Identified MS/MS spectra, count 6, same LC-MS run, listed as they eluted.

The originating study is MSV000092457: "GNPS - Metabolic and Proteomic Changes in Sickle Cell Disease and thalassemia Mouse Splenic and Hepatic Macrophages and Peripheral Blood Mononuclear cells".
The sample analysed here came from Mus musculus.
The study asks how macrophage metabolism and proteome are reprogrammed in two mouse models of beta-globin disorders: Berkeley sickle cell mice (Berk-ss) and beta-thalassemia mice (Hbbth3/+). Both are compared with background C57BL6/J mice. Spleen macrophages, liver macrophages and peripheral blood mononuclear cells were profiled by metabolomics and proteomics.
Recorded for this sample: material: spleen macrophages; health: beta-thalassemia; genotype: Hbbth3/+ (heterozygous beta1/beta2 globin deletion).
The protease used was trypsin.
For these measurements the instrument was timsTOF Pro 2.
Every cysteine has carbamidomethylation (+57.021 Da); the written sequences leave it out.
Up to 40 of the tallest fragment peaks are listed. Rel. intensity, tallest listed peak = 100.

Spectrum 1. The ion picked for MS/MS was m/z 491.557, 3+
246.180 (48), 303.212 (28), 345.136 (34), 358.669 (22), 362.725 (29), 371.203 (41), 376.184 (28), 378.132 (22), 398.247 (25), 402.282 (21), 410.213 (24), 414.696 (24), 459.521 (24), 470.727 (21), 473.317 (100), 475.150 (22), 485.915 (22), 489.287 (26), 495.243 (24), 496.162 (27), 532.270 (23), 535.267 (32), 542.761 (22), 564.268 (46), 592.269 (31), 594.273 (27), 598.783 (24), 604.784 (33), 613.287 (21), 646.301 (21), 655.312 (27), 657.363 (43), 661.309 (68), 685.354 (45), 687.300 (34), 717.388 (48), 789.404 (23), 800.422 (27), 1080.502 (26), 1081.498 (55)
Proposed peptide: YTQDTM[Oxidation]EDAVKR (prob. 99%)
Elemental formula: C60H97N17O24S | Calculated mass: 1471.6613 Da | Intensity explained: 27% | Neutral mass: 1471.649 Da | Order not shown by the fragments: D4-M6, E7-D8, K11-R12
Fragment annotation: 473.317 y4; 717.388 y6; 604.784 y10^2; 303.212 y2; 655.312 y11^2; 800.422 y7-CH4SO; 1080.502 y9; 378.132 internal TM[Oxidation]E; 646.301 y11-H2O^2; 402.282 y3

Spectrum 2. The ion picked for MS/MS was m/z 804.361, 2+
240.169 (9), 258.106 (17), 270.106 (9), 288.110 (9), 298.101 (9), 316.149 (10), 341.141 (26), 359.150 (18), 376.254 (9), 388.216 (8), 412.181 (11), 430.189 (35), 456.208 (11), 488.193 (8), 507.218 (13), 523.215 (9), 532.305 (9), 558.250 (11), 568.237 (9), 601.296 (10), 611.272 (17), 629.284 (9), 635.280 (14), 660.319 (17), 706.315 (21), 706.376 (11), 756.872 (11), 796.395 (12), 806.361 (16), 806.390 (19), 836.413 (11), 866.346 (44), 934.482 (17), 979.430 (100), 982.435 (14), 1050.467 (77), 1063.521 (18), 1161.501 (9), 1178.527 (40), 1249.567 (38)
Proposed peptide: ADTAAQALCAQCAEK (prob. 99%)
Elemental formula: C63H106N20O25S2 | Calculated mass: 1606.7079 Da | Intensity explained: 66% | Neutral mass: 1606.707 Da | Order not shown by the fragments: A1-A4, C12-K15
Fragment annotation: 979.430 y8; 1050.467 y9; 866.346 y7; 1178.527 y10; 1249.567 y11; 430.189 b5; 341.141 b4-H2O; 706.315 y6; 359.150 b4; 611.272 b7-H2O; 635.280 y5; 507.218 y4; 412.181 b5-H2O; 558.250 b6; 601.296 a7; 629.284 b7; 1161.501 y10-NH3; 270.106 b3-H2O

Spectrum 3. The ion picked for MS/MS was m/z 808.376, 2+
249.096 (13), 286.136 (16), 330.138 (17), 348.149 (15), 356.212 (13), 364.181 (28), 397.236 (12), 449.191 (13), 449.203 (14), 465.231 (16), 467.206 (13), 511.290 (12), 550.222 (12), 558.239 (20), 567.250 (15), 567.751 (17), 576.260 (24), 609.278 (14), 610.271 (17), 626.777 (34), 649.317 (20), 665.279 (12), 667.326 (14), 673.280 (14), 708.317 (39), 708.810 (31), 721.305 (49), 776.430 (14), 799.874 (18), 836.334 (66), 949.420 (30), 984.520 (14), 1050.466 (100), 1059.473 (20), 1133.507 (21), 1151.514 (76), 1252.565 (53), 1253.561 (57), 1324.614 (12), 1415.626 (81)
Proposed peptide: TVYTTTLDYNCHK (prob. 99%)
Elemental formula: C70H106N18O24S | Calculated mass: 1614.7348 Da | Intensity explained: 72% | Neutral mass: 1614.737 Da | Order not shown by the fragments: T1-V2, N10-K13
Fragment annotation: 1050.466 y8; 1415.626 y11; 1151.514 y9; 836.334 y6; 1253.561 y10 13C; 1252.565 y10; 721.305 y5; 708.317 y11^2; 626.777 y10^2; 949.420 y7; 364.181 b3; 576.260 y9^2; 1133.507 y9-H2O; 649.317 b6-H2O; 558.239 y4; 799.874 p-NH3^2; 567.751 y9-NH3^2; 465.231 b4; 567.250 y9-H2O^2; 667.326 b6

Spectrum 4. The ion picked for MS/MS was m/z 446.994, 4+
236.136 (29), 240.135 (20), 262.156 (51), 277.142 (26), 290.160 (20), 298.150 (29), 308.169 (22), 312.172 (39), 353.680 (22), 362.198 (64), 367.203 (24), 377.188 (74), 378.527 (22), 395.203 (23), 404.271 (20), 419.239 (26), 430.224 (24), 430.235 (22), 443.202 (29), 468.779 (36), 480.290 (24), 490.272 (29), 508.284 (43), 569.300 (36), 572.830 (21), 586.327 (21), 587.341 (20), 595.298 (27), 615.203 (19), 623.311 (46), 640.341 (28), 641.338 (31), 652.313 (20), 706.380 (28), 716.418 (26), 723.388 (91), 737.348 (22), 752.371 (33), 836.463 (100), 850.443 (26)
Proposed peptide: HGLSLDQVVLHRPGEK (prob. 99%)
Elemental formula: C78H129N25O23 | Calculated mass: 1783.9693 Da | Intensity explained: 52% | Neutral mass: 1783.947 Da | Order not shown by the fragments: H1-L3, Q7-V8, P13-K16
Fragment annotation: 836.463 y7; 723.388 y6; 377.188 b4-H2O; 362.198 y6^2; 623.311 b6; 508.284 b5; 569.300 y5-NH3; 490.272 b5-H2O; 850.443 b8; 480.290 a5; 395.203 b4; 308.169 b3; 430.235 y4; 353.680 y6-NH3^2; 572.830 y10-H2O^2; 586.327 y5; 290.160 b3-H2O

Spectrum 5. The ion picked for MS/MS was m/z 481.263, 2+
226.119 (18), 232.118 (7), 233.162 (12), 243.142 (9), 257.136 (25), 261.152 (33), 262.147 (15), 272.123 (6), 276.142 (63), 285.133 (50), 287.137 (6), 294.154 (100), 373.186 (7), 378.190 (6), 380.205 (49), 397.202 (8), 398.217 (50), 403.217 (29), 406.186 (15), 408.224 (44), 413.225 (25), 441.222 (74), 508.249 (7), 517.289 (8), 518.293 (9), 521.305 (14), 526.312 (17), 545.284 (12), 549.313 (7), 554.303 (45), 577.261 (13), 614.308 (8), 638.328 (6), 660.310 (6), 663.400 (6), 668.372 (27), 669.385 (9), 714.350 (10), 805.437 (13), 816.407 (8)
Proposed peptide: GVHFIFNK (prob. 99%)
Elemental formula: C47H68N12O10 | Calculated mass: 960.5181 Da | Intensity explained: 72% | Neutral mass: 960.511 Da | Order not shown by the fragments: G1-V2, N7-K8
Fragment annotation: 294.154 b3; 441.222 b4; 276.142 b3-H2O; 285.133 internal HF; 398.217 internal HFI; 554.303 b5; 408.224 y3; 261.152 y2; 403.217 y6^2; 668.372 y5; 413.225 a4; 257.136 internal HF-CO; 526.312 a5; 521.305 y4; 805.437 y6; 545.284 internal HFIF; 243.142 y2-H2O

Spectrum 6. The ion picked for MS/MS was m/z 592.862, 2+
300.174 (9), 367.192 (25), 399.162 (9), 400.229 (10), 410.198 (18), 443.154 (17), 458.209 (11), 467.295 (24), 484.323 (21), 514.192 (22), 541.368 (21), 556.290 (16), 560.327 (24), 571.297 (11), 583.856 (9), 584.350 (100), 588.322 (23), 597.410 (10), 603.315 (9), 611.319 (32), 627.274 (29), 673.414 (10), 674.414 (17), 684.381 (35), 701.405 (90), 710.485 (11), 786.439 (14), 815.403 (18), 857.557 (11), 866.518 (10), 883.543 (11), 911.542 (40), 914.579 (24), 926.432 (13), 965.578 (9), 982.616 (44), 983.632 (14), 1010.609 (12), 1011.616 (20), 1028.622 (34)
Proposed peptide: RNGFLLPLVR (prob. 99%)
Elemental formula: C55H93N17O12 | Calculated mass: 1183.7190 Da | Intensity explained: 64% | Neutral mass: 1183.709 Da | Order not shown by the fragments: P7-L8
Fragment annotation: 584.350 p-NH3^2; 701.405 b6; 982.616 a9; 911.542 b8; 684.381 b6-NH3; 1028.622 y9; 467.295 y4-NH3; 560.327 a5; 914.579 y8; 588.322 b5; 484.323 y4; 1010.609 b9; 883.543 a8; 710.485 y6; 857.557 y7; 458.209 b4-NH3; 571.297 b5-NH3; 673.414 a6; 597.410 y5; 300.174 a3; 583.856 p-H2O^2